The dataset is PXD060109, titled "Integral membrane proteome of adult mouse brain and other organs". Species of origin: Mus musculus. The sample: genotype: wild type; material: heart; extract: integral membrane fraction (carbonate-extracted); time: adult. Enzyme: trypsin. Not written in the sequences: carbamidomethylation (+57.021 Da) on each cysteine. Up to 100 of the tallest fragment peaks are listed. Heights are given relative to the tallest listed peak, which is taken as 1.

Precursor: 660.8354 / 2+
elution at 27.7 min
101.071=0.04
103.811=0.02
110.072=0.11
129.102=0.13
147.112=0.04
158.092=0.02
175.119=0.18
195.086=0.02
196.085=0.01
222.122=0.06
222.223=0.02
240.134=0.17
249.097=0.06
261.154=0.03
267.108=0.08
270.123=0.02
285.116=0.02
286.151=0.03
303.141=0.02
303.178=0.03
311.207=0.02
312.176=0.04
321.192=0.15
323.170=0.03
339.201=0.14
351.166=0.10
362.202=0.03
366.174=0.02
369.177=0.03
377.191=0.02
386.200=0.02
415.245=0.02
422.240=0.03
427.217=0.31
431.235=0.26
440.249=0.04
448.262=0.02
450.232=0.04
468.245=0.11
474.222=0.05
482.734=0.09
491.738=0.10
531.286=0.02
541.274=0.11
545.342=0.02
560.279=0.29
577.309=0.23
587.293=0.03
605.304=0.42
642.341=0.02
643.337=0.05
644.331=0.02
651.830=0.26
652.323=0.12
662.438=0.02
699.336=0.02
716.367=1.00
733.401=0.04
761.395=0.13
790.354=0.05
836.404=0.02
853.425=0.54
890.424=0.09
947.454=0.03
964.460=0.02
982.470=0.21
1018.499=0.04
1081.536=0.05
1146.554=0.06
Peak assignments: y(1) +R (175.119); y(2) +Q (303.178); y(4) +GA (431.235); y(5) +E (560.279); y(7) +GV (716.367); y(8) +H (853.425); y(8)^2 (427.217); y(9) +E (982.470); y(9)^2 (491.738); y(10) +V (1081.536); y(10)^2 (541.274); b(2) +[Gln->pyro-Glu]-QK (240.134); b(3) +V (339.201); b(4) +E (468.245); b(5) +H (605.304); b(7) +GV (761.395); b(9) +EG (947.454); b(10) +A (1018.499); b(11) +Q (1146.554); y(1)-NH3 (158.092); y(2)-NH3 (286.151); y(7)-NH3 (699.336); y(8)-NH3 (836.404); y(9)-H2O (964.460); y(9)-H2O^2 (482.734); b(2)-H2O (222.122); b(3)-H2O (321.192); b(4)-H2O (450.232); b(5)-H2O (587.293); a(3) (311.207); a(4) (440.249); a(5) (577.309); a(7) (733.401); precursor-H2O^2 (651.830); precursor-NH3^2 (652.323); HG internal (195.086); EH-H2O internal (249.097); EH internal (267.108); VEH internal (366.174); imm Q (101.071); imm H (110.072)
Proposed peptides:
- [Gln->pyro-Glu]-QKVEHGVEGAQR (99%)
Mods: cyclisation to pyroglutamate on the N-terminus | Elemental formula: C55H89N19O19 | Mass error: -1.5 ppm | Share of listed intensity explained: 85% | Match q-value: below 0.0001 | Taxon: Mus musculus | Precursor neutral mass: 1319.656 Da